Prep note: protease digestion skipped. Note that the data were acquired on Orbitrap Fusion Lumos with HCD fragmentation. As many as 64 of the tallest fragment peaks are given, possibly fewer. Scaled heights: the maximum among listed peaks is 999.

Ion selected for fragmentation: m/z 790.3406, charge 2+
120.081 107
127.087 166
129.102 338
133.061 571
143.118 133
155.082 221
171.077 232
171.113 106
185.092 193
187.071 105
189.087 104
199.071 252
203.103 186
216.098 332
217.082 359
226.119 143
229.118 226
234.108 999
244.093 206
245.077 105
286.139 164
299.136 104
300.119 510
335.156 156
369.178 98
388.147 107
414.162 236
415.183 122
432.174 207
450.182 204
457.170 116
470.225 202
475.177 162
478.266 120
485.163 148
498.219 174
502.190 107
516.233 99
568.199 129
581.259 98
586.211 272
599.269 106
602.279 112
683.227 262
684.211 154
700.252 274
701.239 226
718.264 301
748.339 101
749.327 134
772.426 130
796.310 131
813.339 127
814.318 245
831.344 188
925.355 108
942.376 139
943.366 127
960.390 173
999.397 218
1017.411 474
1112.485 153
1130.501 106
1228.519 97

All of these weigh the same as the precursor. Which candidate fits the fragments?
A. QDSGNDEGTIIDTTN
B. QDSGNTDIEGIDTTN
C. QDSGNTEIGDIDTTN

The answer is B. The counts of b and y ions that match are 9 for A, 13 for B and 9 for C.

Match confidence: 0.99
Fragment annotation:
133.06 y1
143.12 internal GI-CO
171.11 internal GI
185.09 internal TT-H2O
187.07 internal EG
203.10 internal TT
216.10 a2
217.08 y2-NH3
229.12 internal DI
234.11 y2
244.09 b2
286.14 internal GID
335.16 y3
388.15 b4
415.18 internal DIEG
432.17 y4-H2O
450.18 y4
485.16 b5-NH3
502.19 b5
586.21 b6-NH3
602.28 y6-H2O
700.25 b7-H2O
701.24 b7-NH3
718.26 b7
749.33 y7
813.34 b8-H2O
814.32 b8-NH3
831.34 b8
942.38 b9-H2O
943.37 b9-NH3
960.39 b9
999.40 b10-H2O
1017.41 b10
1112.49 b11-H2O
1130.50 b11